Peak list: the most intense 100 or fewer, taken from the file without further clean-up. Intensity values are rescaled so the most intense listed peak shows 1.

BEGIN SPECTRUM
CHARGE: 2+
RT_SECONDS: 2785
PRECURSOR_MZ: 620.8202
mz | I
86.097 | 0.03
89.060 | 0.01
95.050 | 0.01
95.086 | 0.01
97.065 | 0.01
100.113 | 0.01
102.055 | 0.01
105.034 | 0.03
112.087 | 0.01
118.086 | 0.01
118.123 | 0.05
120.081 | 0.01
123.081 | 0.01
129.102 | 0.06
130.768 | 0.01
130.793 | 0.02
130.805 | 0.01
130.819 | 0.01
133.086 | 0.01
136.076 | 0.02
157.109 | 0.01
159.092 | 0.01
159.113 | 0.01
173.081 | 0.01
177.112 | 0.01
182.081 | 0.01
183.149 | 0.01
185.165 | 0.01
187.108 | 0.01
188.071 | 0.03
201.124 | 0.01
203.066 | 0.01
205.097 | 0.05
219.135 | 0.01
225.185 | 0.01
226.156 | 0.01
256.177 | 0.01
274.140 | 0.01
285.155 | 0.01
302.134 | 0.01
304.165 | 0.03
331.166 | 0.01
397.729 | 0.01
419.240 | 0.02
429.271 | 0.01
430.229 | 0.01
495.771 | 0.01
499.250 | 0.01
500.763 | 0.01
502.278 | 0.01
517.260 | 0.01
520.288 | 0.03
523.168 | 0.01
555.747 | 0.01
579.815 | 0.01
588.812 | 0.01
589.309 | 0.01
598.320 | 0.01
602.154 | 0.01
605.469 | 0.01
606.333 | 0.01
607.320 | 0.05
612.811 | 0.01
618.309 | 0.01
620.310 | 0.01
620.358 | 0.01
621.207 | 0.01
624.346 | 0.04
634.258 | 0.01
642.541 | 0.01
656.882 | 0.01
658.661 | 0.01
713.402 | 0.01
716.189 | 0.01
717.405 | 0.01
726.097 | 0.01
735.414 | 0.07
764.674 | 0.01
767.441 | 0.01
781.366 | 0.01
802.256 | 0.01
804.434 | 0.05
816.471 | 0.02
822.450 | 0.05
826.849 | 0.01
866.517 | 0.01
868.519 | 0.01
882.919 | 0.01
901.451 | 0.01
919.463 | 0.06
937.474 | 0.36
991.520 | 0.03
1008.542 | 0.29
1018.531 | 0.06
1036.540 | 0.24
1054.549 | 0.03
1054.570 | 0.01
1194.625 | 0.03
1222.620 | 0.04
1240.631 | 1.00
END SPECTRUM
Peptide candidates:
#1 RVYTSKSDVW | 0.99
Monoisotopic mass: 1239.6248 Da | Precursor mass error: +0.9 ppm | Matched intensity: 75% | Bonds covered: 8 of 9
Explained peaks: 1240.631 = parent | 937.474 = b8 | 1008.542 = a9 | 1036.540 = b9 | 735.414 = b6 | 919.463 = b8-H2O | 1018.531 = b9-H2O | 822.450 = b7 | 804.434 = b7-H2O | 607.320 = b5 | 205.097 = y1 | 520.288 = b4 | 304.165 = y2 | 419.240 = b3 | 136.076 = Y immonium | 430.229 = int KSDV | 302.134 = int SDV | 589.309 = b5-H2O | 717.405 = b6-H2O | 159.092 = W immonium | 256.177 = b2 | 502.278 = b4-H2O | 112.087 = R-NH3 immonium

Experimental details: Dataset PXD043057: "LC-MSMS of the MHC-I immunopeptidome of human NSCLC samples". Taxonomy: Homo sapiens. Proteolytic digestion was not part of the sample preparation. Spectra from orbitrap.